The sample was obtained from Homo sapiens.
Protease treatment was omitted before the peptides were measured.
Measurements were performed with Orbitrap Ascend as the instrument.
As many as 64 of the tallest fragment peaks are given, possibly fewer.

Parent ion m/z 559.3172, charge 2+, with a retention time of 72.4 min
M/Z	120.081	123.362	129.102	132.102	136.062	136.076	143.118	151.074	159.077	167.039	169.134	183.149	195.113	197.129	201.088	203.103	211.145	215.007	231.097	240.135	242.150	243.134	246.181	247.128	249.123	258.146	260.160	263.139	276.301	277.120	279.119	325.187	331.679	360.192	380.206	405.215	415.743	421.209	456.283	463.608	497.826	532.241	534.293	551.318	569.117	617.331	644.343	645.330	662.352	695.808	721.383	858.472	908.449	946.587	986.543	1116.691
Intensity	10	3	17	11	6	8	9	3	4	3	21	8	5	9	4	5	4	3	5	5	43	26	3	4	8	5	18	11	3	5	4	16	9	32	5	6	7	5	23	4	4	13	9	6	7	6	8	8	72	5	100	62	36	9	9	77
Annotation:
132.102 y1 +L
260.160 y2 +Q
456.283 y4 +PV
258.146 b2 +KE
421.209 b3 +Y
534.293 b4 +I
662.352 b5 +Q
331.679 b5 2+
380.206 b6 2+ +P
858.472 b7 +V
242.150 y2-H2O
243.134 y2-NH3
240.135 b2-H2O
644.343 b5-H2O
645.330 b5-NH3
325.187 QPV internal
405.215 YIQ internal
136.076 imm. Y
Sequences that fit:
1. KEYIQPVQL (confident, 99%)
Elemental formula: C52H84N12O15; Precursor mass error: +1.7 ppm; Intensity explained: 41%; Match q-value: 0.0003; From protein: Son of sevenless homolog 1 (SOS1, Q07889); Location: 679-687